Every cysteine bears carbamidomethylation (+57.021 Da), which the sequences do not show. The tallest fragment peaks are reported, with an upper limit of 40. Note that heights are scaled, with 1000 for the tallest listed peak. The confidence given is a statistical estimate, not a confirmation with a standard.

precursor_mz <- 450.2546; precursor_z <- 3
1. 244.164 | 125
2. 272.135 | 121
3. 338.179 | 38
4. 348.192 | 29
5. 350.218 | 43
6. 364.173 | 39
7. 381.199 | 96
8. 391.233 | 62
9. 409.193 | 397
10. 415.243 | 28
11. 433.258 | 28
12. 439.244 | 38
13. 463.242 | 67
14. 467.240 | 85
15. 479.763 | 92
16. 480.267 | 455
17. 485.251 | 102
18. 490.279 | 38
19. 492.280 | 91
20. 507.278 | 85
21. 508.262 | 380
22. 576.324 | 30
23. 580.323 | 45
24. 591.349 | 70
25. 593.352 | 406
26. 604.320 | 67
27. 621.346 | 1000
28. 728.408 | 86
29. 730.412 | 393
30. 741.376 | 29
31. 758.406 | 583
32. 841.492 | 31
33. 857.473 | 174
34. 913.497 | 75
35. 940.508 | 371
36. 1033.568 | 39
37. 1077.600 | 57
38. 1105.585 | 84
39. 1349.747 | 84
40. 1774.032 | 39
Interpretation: RDHVLHVTFPK
Confidence in the match: high, 99%
Close rivals: none found
Elemental formula: C62H97N19O15
Error: +0.6 ppm
Share of listed intensity explained: 88%
Backbone bonds with an ion: 8 of 10
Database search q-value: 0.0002
Taxon: Mus musculus
Order taken from the database: R1-D2, P10-K11
Annotated peaks:
| m/z | ion |
|---|---|
| 244.164 | y2 |
| 272.135 | b2 |
| 338.179 | int HVT |
| 348.192 | int VTF |
| 350.218 | int HVL |
| 381.199 | a3 |
| 391.233 | y3 |
| 409.193 | b3 |
| 479.763 | b8^2+ |
| 480.267 | a4 |
| 485.251 | int HVTF |
| 492.280 | y4 |
| 508.262 | b4 |
| 591.349 | y5 |
| 593.352 | a5 |
| 604.320 | b5-17 |
| 621.346 | b5 |
| 728.408 | y6 |
| 730.412 | a6 |
| 741.376 | b6-17 |
| 758.406 | b6 |
| 841.492 | y7 |
| 857.473 | b7 |
| 940.508 | b8-18 |
| 1077.600 | a9 |
| 1105.585 | b9 |

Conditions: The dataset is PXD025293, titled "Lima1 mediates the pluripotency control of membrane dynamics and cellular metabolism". The biological material was derived from Mus musculus. Proteins were cut into peptides with trypsin. Instrument for these spectra: timsTOF Pro. Fragments with a clear isotope pattern were recalculated as singly charged ions.